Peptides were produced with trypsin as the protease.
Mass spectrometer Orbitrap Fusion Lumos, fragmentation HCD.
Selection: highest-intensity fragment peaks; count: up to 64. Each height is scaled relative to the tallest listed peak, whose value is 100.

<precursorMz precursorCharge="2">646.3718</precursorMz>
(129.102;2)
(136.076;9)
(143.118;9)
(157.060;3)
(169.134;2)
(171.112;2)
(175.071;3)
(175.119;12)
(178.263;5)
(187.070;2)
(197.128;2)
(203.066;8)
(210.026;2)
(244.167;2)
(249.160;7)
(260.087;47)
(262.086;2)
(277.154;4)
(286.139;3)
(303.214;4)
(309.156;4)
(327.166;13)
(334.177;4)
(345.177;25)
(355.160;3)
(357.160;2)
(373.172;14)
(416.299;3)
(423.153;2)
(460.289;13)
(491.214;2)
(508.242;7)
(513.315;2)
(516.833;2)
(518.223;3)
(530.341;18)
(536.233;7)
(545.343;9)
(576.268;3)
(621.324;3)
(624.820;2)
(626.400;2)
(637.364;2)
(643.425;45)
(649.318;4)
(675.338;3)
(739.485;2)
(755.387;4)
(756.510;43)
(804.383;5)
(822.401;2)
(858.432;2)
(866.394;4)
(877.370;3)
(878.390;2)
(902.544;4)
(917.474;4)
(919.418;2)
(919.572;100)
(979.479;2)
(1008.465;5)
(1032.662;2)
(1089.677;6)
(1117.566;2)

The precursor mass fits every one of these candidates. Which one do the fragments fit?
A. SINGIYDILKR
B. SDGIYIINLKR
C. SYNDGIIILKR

Final answer: B, SDGIYIINLKR. Looking at matched b and y ions, we get 3 for A, 17 for B and 3 for C.

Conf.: confident, 99%
Explained peaks: 919.572 is y7 | 260.087 is b3 | 643.425 is y5 | 756.510 is y6 | 345.177 is a4 | 530.341 is y4 | 373.172 is b4 | 460.289 is y7++ | 175.119 is y1 | 545.343 is y9++ | 143.118 is int GI-CO | 136.076 is immonium Y | 203.066 is b2 | 508.242 is a5 | 536.233 is b5 | 249.160 is int IY-CO | 1089.677 is y9 | 277.154 is int IY | 902.544 is y7-NH3 | 334.177 is int GIY | 303.214 is y2 | 649.318 is b6 | 355.160 is b4-H2O | 518.223 is b5-H2O | 416.299 is y3 | 286.139 is int DGI | 175.071 is a2 | 621.324 is a6 | 637.364 is p-H2O++ | 513.315 is y4-NH3 | 1032.662 is y8 | 171.112 is int GI | 626.400 is y5-NH3 | 516.833 is y8++ | 858.432 is b8-H2O | 739.485 is y6-NH3